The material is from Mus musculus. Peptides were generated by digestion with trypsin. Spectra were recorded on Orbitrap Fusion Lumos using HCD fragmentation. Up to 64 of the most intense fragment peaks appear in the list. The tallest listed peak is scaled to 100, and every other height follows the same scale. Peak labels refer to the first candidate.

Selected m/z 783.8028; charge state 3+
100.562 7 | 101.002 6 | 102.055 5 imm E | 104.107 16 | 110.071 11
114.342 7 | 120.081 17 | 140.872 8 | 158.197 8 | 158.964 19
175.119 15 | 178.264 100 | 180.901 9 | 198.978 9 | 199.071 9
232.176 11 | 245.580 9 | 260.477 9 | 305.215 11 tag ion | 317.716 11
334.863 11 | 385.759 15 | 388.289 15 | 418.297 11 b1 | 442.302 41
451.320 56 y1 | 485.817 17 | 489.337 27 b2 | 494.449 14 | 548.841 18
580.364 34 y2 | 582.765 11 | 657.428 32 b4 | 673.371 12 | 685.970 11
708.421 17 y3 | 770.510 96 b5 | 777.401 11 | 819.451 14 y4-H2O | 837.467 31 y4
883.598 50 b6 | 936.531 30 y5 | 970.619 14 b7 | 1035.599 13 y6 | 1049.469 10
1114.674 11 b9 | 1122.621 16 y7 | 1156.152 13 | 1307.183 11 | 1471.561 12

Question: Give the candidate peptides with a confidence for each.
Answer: {"[TMTpro]-IAPALISSGISVVEQEK[TMTpro]": 0.99}

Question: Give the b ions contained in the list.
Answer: b1, b2, b4, b5, b6, b7 and b9.

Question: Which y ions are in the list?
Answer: y1, y2, y3, y4, y5, y6 and y7.